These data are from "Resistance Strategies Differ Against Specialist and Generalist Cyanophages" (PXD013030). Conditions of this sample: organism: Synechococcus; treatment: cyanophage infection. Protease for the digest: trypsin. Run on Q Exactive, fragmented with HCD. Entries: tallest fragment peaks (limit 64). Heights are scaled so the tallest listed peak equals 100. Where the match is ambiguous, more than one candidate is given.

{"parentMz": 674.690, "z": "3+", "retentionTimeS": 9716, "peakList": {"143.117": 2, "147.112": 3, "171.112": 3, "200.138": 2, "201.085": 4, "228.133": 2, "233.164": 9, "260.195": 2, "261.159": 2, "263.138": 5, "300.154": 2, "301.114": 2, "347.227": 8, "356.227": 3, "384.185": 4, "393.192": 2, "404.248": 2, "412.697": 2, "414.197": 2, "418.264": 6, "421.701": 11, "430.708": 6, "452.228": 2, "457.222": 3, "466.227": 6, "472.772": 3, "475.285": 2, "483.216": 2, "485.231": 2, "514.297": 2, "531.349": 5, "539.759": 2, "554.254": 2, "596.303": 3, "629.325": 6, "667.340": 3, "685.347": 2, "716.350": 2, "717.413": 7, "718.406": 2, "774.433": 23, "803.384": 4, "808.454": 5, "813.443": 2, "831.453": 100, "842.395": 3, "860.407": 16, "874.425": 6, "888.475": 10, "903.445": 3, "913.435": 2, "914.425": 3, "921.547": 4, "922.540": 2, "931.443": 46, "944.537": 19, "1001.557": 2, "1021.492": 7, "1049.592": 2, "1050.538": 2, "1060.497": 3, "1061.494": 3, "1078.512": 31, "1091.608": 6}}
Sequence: (+57.02)-KAVSADSSGAFIGGGELASLK 40%; K(+57.02)AVSADSSGAFIGGGELASLK 25%
Positional isomers that this scan does not fully resolve.
Observed mass: 2021.048 Da
Interpreted peaks (best match): y1 +K at 147.11, y2 +L at 260.20, y3 +S at 347.23, y4 +A at 418.26, y5 +L at 531.35, y7 +GE at 717.41, y8 +G at 774.43, y9 +G at 831.45, y10 +I at 944.54, y10++ at 472.77, y11 +F at 1091.61, b3 +(+57.02)-KAV at 356.23, b5 +SA at 514.30, b6 +D at 629.33, b7 +S at 716.35, b8 +S at 803.38, b9 +G at 860.41, b9++ at 430.71, b10 +A at 931.44, b10++ at 466.23, b11 +F at 1078.51, b11++ at 539.76, b12++ +I at 596.30, y9-H2O at 813.44, b8-H2O++ at 393.19, b9-H2O at 842.40, b9-H2O++ at 421.70, b10-H2O at 913.44, b10-NH3 at 914.43, b10-H2O++ at 457.22, b11-H2O at 1060.50, b11-NH3 at 1061.49, a10 at 903.45, int(AV-CO) at 143.12, int(AV) at 171.11, int(IGG) at 228.13, int(FI-CO) at 233.16, int(FI) at 261.16, int(GEL) at 300.15, int(GGGE) at 301.11